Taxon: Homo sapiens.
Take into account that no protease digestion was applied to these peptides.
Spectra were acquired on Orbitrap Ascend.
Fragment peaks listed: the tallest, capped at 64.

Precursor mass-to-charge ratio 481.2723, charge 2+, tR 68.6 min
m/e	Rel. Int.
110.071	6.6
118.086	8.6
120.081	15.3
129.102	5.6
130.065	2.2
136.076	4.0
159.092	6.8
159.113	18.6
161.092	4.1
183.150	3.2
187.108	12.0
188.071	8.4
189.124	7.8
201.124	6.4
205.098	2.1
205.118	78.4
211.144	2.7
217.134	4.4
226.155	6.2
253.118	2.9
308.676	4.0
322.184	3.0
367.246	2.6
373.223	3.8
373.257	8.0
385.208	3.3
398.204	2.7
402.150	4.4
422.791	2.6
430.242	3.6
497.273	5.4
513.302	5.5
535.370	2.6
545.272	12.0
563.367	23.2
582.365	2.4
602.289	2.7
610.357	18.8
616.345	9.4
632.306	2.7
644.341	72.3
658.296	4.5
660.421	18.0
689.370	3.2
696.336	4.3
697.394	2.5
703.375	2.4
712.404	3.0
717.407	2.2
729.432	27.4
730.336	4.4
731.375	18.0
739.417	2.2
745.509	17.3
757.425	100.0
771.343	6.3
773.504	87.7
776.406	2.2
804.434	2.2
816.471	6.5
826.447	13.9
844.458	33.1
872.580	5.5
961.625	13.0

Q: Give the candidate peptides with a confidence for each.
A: FPKGDVISV
Probability correct: 99%

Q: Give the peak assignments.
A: y1 (118.086) | Imm-F (120.081) | y2-H2O (187.108) | internal-IS (201.124) | y2 (205.118) | a2 (217.134) | internal-PK (226.155) | b3 (373.223) | internal-GDVI (385.208) | internal-PKGD (398.204) | b4 (430.242) | internal-PKGDV (497.273) | b5 (545.272) | internal-PKGDVI (610.357) | a6 (616.345) | b6 (644.341) | a7 (729.432) | b7-H2O (739.417) | b7 (757.425) | b8-H2O (826.447) | b8 (844.458)
Probable co-eluting peptide: LPRPVPLVA [z=2] - y2 (189.124) | b2 (211.144) | b3 (367.246) | b5 (563.367) | b6 (660.421) | b7 (773.504)